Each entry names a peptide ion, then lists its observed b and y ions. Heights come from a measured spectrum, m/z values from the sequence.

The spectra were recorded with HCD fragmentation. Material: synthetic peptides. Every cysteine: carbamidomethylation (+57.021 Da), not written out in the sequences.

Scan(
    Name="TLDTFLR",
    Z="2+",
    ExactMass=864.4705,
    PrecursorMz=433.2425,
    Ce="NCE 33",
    mass=[175.119, 215.139, 288.203, 330.166, 435.271, 536.319, 651.346, 764.430],
    y=[300, 134, 59, 21, 65, 450, 999, 84],
    label=["y(1)", "b(2)", "y(2)", "b(3)", "y(3)", "y(4)", "y(5)", "y(6)"]
)

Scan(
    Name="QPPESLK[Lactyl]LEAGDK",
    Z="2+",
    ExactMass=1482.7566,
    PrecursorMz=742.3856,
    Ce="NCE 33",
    mass=[147.113, 226.119, 262.140, 319.161, 390.198, 452.214, 519.241, 611.819, 629.830, 632.325, 652.330, 832.441, 945.525, 1032.557, 1161.600, 1222.631, 1258.652],
    y=[218, 59, 102, 278, 556, 29, 425, 60, 719, 672, 43, 999, 558, 828, 200, 86, 555],
    label=["y(1)", "b(2)", "y(2)", "y(3)", "y(4)", "b(4)", "y(5)", "b(11)^2", "y(11)^2", "y(6)", "b(6)", "y(7)", "y(8)", "y(9)", "y(10)", "b(11)", "y(11)"]
)

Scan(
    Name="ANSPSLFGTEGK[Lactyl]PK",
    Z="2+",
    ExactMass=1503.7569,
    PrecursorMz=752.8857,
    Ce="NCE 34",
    mass=[147.113, 186.087, 244.166, 273.119, 501.303, 616.830, 731.393, 788.415, 935.483, 1048.567, 1135.599, 1232.652],
    y=[188, 398, 625, 179, 258, 86, 159, 831, 999, 272, 314, 220],
    label=["y(1)", "b(2)", "y(2)", "b(3)", "y(4)", "y(11)^2", "y(6)", "y(7)", "y(8)", "y(9)", "y(10)", "y(11)"]
)

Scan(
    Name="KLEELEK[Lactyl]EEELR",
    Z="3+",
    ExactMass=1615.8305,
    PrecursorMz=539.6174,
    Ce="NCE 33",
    mass=[175.119, 242.186, 288.203, 371.229, 417.246, 438.227, 500.271, 546.288, 613.356, 675.331, 742.398, 875.447, 942.514, 1004.490],
    y=[532, 57, 470, 118, 298, 97, 193, 784, 242, 999, 296, 337, 87, 65],
    label=["y(1)", "b(2)", "y(2)", "b(3)", "y(3)", "y(6)^2", "b(4)", "y(4)", "b(5)", "y(5)", "b(6)", "y(6)", "b(7)", "y(7)"]
)

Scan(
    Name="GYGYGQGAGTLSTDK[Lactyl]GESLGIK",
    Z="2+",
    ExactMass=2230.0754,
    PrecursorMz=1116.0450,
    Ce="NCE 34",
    mass=[147.113, 221.092, 260.197, 278.114, 317.218, 430.302, 517.334, 646.377, 703.398, 903.515, 1018.542, 1119.589, 1206.621, 1319.705, 1420.753, 1477.774, 1548.812, 1605.833],
    y=[352, 477, 81, 634, 500, 326, 650, 209, 654, 648, 409, 354, 999, 482, 232, 769, 199, 565],
    label=["y(1)", "b(2)", "y(2)", "b(3)", "y(3)", "y(4)", "y(5)", "y(6)", "y(7)", "y(8)", "y(9)", "y(10)", "y(11)", "y(12)", "y(13)", "y(14)", "y(15)", "y(16)"]
)

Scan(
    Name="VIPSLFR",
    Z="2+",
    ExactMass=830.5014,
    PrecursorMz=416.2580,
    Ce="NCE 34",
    mass=[175.119, 213.160, 310.182, 310.213, 322.187, 435.271, 522.303, 619.356],
    y=[445, 95, 197, 7, 65, 172, 739, 999],
    label=["y(1)", "b(2)", "y(5)^2", "b(3)", "y(2)", "y(3)", "y(4)", "y(5)"]
)

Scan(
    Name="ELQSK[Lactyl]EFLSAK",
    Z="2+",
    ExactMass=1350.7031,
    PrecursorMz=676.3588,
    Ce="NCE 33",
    mass=[147.113, 218.150, 243.134, 305.182, 371.193, 418.266, 565.334, 694.377, 981.525, 1109.584],
    y=[979, 426, 781, 897, 300, 364, 494, 716, 999, 139],
    label=["y(1)", "y(2)", "b(2)", "y(3)", "b(3)", "y(4)", "y(5)", "y(6)", "y(8)", "y(9)"]
)

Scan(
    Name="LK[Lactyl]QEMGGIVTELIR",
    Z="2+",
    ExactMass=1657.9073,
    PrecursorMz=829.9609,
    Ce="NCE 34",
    mass=[175.119, 288.203, 314.207, 401.287, 442.266, 530.330, 571.309, 609.332, 631.377, 702.349, 730.446, 759.371, 816.392, 843.530, 900.551, 957.573, 1088.613, 1217.656, 1345.714],
    y=[262, 82, 681, 154, 280, 71, 107, 19, 261, 10, 317, 9, 25, 106, 281, 999, 743, 828, 970],
    label=["y(1)", "y(2)", "b(2)", "y(3)", "b(3)", "y(4)", "b(4)", "y(11)^2", "y(5)", "b(5)", "y(6)", "b(6)", "b(7)", "y(7)", "y(8)", "y(9)", "y(10)", "y(11)", "y(12)"]
)

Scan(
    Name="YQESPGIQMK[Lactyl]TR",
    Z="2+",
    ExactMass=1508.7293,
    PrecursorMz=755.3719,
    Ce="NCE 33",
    mass=[175.119, 276.167, 292.129, 421.172, 476.283, 501.774, 508.204, 545.290, 607.323, 735.382, 848.466, 905.487, 1002.540, 1089.572, 1218.615],
    y=[170, 68, 498, 148, 83, 156, 22, 21, 85, 233, 63, 203, 999, 402, 600],
    label=["y(1)", "y(2)", "b(2)", "b(3)", "y(3)", "y(8)^2", "b(4)", "y(9)^2", "y(4)", "y(5)", "y(6)", "y(7)", "y(8)", "y(9)", "y(10)"]
)

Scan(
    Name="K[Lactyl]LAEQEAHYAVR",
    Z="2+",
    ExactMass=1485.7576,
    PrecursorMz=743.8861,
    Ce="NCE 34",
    mass=[175.119, 274.187, 314.207, 345.224, 385.245, 487.246, 508.288, 514.287, 551.767, 587.286, 642.346, 643.828, 645.347, 716.384, 771.388, 845.426, 973.485, 979.484, 1102.528, 1142.548, 1173.565, 1213.585, 1286.649],
    y=[254, 64, 236, 162, 361, 30, 209, 41, 26, 138, 19, 79, 238, 318, 28, 305, 389, 36, 415, 30, 999, 31, 209],
    label=["y(1)", "y(2)", "b(2)", "y(3)", "b(3)", "y(8)^2", "y(4)", "b(4)", "y(9)^2", "y(10)^2", "b(5)", "y(11)^2", "y(5)", "y(6)", "b(6)", "y(7)", "y(8)", "b(8)", "y(9)", "b(9)", "y(10)", "b(10)", "y(11)"]
)

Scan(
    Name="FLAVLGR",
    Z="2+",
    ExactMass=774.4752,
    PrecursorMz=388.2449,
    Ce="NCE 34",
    mass=[175.119, 232.140, 261.160, 332.197, 345.224, 444.293, 515.330, 628.414],
    y=[226, 76, 142, 37, 148, 216, 999, 183],
    label=["y(1)", "y(2)", "b(2)", "b(3)", "y(3)", "y(4)", "y(5)", "y(6)"]
)

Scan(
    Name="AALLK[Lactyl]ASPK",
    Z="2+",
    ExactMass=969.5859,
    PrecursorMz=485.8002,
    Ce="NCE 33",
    mass=[143.081, 147.113, 244.166, 256.166, 301.679, 331.198, 358.221, 369.250, 402.235, 414.763, 569.366, 602.351, 715.435, 727.435, 824.488, 828.519, 899.556],
    y=[298, 265, 448, 307, 23, 337, 148, 29, 307, 84, 15, 923, 999, 9, 77, 495, 104],
    label=["b(2)", "y(1)", "y(2)", "b(3)", "y(5)^2", "y(3)", "y(6)^2", "b(4)", "y(4)", "y(7)^2", "b(5)", "y(5)", "y(6)", "b(7)", "b(8)", "y(7)", "y(8)"]
)

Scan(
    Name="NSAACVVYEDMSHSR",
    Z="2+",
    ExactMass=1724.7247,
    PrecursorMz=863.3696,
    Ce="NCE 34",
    mass=[175.119, 202.082, 262.151, 273.119, 344.156, 399.210, 486.242, 504.187, 562.245, 603.255, 617.282, 691.795, 702.324, 732.309, 861.352, 1024.415, 1123.484, 1222.552, 1382.583, 1453.620, 1524.657],
    y=[633, 453, 88, 505, 261, 88, 116, 89, 14, 60, 439, 18, 17, 218, 330, 999, 999, 432, 409, 256, 55],
    label=["y(1)", "b(2)", "y(2)", "b(3)", "b(4)", "y(3)", "y(4)", "b(5)", "y(9)^2", "b(6)", "y(5)", "y(11)^2", "b(7)", "y(6)", "y(7)", "y(8)", "y(9)", "y(10)", "y(11)", "y(12)", "y(13)"]
)